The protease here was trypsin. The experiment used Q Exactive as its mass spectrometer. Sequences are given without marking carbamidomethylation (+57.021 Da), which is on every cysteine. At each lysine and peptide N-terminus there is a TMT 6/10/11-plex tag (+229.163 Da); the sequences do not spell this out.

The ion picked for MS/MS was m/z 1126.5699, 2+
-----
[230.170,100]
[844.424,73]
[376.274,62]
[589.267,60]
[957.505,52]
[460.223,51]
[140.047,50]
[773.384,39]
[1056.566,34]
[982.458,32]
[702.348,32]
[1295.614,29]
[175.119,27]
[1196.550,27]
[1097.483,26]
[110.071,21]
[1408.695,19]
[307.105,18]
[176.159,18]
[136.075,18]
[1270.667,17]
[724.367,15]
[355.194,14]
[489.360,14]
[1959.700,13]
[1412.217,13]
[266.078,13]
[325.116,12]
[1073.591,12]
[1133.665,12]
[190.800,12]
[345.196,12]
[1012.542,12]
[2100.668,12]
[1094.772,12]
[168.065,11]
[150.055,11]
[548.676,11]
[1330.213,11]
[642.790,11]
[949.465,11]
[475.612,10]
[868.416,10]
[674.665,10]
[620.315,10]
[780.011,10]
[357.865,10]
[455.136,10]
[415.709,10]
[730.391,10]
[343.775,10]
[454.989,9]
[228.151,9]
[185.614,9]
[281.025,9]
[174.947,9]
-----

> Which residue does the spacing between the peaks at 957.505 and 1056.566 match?
With a residue mass of 99.068, valine (V) matches the gap of 99.061.

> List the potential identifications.
  EDEVAALVVDNGSGMCK (prob. 98%)

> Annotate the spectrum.
| m/z | ion |
|---|---|
| 230.170 | cleaved tag |
| 376.274 | y_1 |
| 702.348 | b_4 |
| 724.367 | y_4 |
| 773.384 | b_5 |
| 844.424 | b_6 |
| 868.416 | y_6 |
| 957.505 | b_7 |
| 982.458 | y_7 |
| 1056.566 | b_8 |
| 1097.483 | y_8 |
| 1196.550 | y_9 |
| 1270.667 | b_10 |
| 1295.614 | y_10 |
| 1408.695 | y_11 |

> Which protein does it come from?
Actin (NEMVEDRAFT_v1g234494, A7RU31), residues 2 to 18.

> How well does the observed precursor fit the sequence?
Using the theoretical m/z of 1126.5688, one obtains an error of +1.0 ppm.

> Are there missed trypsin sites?
Zero.

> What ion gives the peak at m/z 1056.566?
Peak at m/z 1056.566, assigned b_8: the first 8 residues (EDEVAALV), charge 1+.